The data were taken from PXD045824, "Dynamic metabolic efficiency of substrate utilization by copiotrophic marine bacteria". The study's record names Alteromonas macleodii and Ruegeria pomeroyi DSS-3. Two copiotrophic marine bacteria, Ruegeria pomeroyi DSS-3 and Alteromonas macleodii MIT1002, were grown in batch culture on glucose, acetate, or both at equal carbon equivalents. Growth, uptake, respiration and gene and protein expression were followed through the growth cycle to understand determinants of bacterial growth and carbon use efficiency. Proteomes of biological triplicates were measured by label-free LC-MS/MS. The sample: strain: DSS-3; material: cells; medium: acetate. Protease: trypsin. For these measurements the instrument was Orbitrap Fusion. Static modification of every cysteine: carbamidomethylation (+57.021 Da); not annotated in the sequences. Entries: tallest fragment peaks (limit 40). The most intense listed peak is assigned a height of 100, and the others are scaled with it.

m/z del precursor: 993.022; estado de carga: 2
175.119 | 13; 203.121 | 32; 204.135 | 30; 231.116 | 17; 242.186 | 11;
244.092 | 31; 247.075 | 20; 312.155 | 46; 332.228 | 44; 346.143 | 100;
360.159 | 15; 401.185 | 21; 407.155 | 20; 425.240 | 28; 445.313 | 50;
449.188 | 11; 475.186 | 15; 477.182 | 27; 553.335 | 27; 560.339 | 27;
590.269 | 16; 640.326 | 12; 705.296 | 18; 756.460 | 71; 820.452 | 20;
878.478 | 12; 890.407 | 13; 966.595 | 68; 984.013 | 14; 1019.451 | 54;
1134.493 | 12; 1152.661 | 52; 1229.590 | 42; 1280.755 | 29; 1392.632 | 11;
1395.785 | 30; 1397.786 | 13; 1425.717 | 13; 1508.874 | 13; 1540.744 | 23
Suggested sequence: MVDMLDKGEPLPVDLKGK
Certainty: 99%
Lower-ranked matches: -
Modifications: none
Theoretical neutral mass: 1984.0373 Da
Matched intensity: 87%
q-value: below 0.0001
Measured neutral mass: 1984.029 Da
Residues the ladder does not order: M1-V2, P10-L11, P12-V13, G17-K18
Identified fragments:
ion	m/z
a2+	203.121
y2+	204.135
b2+	231.116
int(LK)	242.186
int(DM)	247.075
int(PVD)	312.155
y3+	332.228
b3+	346.143
int(DML)	360.159
int(LPVD)	425.240
y4+	445.313
a4+	449.188
int(DMLD)	475.186
b4+	477.182
int(PVDLK)	553.335
y5+	560.339
b5+	590.269
b6+	705.296
y7+	756.460
y15++	820.452
b8+	890.407
y9+	966.595
p-H2O++	984.013
b9+	1019.451
y11+	1152.661
b11+	1229.590
y12+	1280.755
y13+	1395.785
b13+	1425.717
y14+	1508.874
b14+	1540.744